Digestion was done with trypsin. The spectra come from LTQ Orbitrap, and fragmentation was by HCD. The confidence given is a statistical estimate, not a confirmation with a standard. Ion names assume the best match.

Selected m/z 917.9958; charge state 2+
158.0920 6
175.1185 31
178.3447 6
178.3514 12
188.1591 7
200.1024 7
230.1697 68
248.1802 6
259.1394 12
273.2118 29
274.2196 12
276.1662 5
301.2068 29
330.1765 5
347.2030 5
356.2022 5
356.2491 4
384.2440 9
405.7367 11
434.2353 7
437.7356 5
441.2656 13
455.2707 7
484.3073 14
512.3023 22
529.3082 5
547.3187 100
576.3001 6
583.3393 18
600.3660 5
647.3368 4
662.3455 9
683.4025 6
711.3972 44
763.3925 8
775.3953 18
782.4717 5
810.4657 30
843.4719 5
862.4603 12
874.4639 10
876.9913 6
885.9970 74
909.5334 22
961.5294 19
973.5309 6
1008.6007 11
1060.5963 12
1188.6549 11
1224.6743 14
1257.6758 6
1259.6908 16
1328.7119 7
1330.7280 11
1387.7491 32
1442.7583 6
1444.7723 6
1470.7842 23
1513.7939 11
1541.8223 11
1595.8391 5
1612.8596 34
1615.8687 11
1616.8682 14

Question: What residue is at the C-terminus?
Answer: R, that is, arginine.

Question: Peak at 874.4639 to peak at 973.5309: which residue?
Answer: The spacing comes out at 99.0670. That corresponds to valine (V), residue mass 99.0684.

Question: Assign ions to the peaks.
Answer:
175.1185: y(1) +R
276.1662: y(2) +T
347.2030: y(3) +A
434.2353: y(4) +S
547.3187: y(5) +L
662.3455: y(6) +D
763.3925: y(7) +T
862.4603: y(8) +V
961.5294: y(9) +V
1060.5963: y(10) +V
1188.6549: y(11) +Q
1259.6908: y(12) +A
1330.7280: y(13) +A
1387.7491: y(14) +G
301.2068: b(1) +(+229.16)-A
576.3001: b(4) +M(+15.99)GA
647.3368: b(5) +A
775.3953: b(6) +Q
874.4639: b(7) +V
973.5309: b(8) +V
158.0920: y(1)-NH3
259.1394: y(2)-NH3
330.1765: y(3)-NH3
529.3082: y(5)-H2O
384.2440: b(2)-CH4SO
441.2656: b(3)-CH4SO
512.3023: b(4)-CH4SO
583.3393: b(5)-CH4SO
711.3972: b(6)-CH4SO
810.4657: b(7)-CH4SO
909.5334: b(8)-CH4SO
1008.6007: b(9)-CH4SO
1224.6743: b(11)-CH4SO
1470.7842: b(13)-H2O
1541.8223: b(14)-H2O
273.2118: a(1)
885.9970: precursor-CH4SO 2+
200.1024: int(AQ)
230.1697: intact tag

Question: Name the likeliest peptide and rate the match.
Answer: (+229.16)-AM(+15.99)GAAQVVVTDLSATR (99%)